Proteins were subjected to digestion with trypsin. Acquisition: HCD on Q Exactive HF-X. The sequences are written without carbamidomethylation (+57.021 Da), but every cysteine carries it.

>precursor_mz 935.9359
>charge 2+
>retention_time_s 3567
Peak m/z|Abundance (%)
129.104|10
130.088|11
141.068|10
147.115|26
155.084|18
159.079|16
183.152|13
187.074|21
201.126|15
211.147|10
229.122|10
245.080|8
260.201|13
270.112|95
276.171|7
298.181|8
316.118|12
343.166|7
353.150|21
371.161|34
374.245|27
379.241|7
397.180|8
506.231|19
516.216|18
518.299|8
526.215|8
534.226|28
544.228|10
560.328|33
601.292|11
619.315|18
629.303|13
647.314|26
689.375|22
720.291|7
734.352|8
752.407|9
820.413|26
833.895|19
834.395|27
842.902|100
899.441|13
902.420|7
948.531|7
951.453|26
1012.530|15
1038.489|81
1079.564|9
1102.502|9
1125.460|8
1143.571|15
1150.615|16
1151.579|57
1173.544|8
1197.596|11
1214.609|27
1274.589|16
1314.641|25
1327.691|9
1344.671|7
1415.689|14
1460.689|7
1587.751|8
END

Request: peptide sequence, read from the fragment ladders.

Since the precursor at m/z 935.9359 has charge 2+, its neutral mass is 1869.857 Da.

Starting from water plus a proton (19.018), the y series reads from the C-terminus:
y1 147.115: +128.097 = K
y2 260.201: +113.086 = L/I
y3 374.245: +114.044 = N
y4 560.328: +186.083 = W
y5 689.375: +129.047 = E
y6 820.413: +131.038 = M
y7 951.453: +131.040 = M
y8 1038.489: +87.036 = S
y9 1151.579: +113.090 = L/I
y10 1314.641: +163.062 = Y
y11 1415.689: +101.048 = T
y13 1587.751: +172.062 = a gap consistent with D + G
From the last y ion up to MH+: 283.11 = a gap consistent with P + W

Reading the b ions from the N-terminus, with a proton (1.007) as the start:
b ion 187.074: +186.067 = a gap consistent with W, or A + D, or E + G
b ion 720.291: +533.217 = a gap (residues unknown)

Between the cleavages of b 187.074 and y 1587.751, by the precursor mass: 97.05 = P

Sequence with mass gaps: [186.067 Da]P[172.062 Da]TYLSMMEWNLK. L = Leu or Ile.

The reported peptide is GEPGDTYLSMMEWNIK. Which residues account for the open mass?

GE accounts for the 186.067 gap (calc. 186.064).
GD accounts for the 172.062 gap (calc. 172.048).
Whole peptide: calculated 1869.828 Da, measured 1869.857.

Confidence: 99%
What each peak is: [(129.104, "y1-H2O"), (130.088, "y1-NH3"), (147.115, "y1"), (155.084, "PG internal"), (159.079, "a2"), (187.074, "b2"), (201.126, "LS internal"), (260.201, "y2"), (270.112, "PGD internal"), (371.161, "PGDT internal"), (374.245, "y3"), (534.226, "PGDTY internal"), (560.328, "y4"), (647.314, "PGDTYL internal"), (689.375, "y5"), (720.291, "b7"), (820.413, "y6"), (833.895, "y14-H2O²⁺"), (834.395, "y14-NH3²⁺"), (842.902, "y14²⁺"), (951.453, "y7"), (1038.489, "y8"), (1151.579, "y9"), (1314.641, "y10"), (1415.689, "y11"), (1587.751, "y13")]
Likely also present: AEPLSVTAAEAAYGDMFK (2+, m/z 935.96): y8 902.420, y10 1102.502, y11 1173.544, y12 1274.589, y14 1460.689